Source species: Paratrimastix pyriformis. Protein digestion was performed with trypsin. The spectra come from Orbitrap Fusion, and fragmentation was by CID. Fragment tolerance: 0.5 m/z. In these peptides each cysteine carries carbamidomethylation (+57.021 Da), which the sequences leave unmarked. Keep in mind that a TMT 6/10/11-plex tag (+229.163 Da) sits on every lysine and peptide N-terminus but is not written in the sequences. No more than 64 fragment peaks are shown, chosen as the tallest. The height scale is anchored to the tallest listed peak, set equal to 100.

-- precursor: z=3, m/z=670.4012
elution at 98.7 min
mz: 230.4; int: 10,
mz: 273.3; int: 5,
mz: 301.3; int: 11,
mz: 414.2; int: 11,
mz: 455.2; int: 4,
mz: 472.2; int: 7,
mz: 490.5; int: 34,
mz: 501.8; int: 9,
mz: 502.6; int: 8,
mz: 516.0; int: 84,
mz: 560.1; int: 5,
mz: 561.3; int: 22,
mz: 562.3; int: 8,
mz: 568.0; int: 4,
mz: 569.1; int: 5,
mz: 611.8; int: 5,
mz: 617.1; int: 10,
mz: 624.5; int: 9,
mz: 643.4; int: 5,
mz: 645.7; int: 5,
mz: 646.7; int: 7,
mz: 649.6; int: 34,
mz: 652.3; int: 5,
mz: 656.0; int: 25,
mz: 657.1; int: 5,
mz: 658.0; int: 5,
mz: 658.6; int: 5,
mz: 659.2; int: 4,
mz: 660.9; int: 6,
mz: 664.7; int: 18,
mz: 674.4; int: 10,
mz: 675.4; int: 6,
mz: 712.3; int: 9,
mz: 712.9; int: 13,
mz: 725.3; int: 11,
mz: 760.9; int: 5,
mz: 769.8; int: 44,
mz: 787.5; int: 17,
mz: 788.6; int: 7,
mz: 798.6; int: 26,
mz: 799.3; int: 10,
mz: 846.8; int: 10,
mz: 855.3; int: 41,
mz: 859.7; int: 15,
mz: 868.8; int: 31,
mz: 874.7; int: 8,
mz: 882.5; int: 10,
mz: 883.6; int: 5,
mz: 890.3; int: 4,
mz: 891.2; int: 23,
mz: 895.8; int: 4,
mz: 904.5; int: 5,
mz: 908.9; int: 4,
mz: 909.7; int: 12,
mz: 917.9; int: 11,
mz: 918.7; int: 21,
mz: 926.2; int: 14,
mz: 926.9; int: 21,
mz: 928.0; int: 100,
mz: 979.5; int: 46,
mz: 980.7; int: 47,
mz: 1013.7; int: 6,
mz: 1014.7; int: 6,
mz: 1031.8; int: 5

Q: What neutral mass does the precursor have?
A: 2008.182 Da, obtained as 3 × (m/z − 1.00728).

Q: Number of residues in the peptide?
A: 16 residues.

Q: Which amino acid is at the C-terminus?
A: It is arginine (R).

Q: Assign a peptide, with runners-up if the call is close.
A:
  AIFLLSRPPAQNPTVR: 0.99

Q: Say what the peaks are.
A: 472.2 (y4), 882.5 (y8), 979.5 (y9), 490.5 (y9 2+), 611.8 (y11 2+), 725.3 (y13 2+), 798.6 (y14 2+), 855.3 (y15 2+), 414.2 (b2), 561.3 (b3), 674.4 (b4), 787.5 (b5), 874.7 (b6), 516.0 (b7 2+), 712.9 (b11 2+), 769.8 (b12 2+), 868.8 (b14 2+), 917.9 (b15 2+), 1013.7 (b7-NH3), 273.3 (a1), 664.7 (precursor-H2O 3+), 562.3 (b3 iso1), 788.6 (b5 iso1), 883.6 (y8 iso1)

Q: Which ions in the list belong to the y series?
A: y4, y8, y9, y11, y13, y14 and y15.

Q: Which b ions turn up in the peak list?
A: b2, b3, b4, b5, b6, b7, b11, b12, b14 and b15.

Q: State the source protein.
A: 1-phosphatidylinositol-3-phosphate 5-kinase (PAPYR_8462, A0ABQ8UHQ3), residues 2434 to 2449.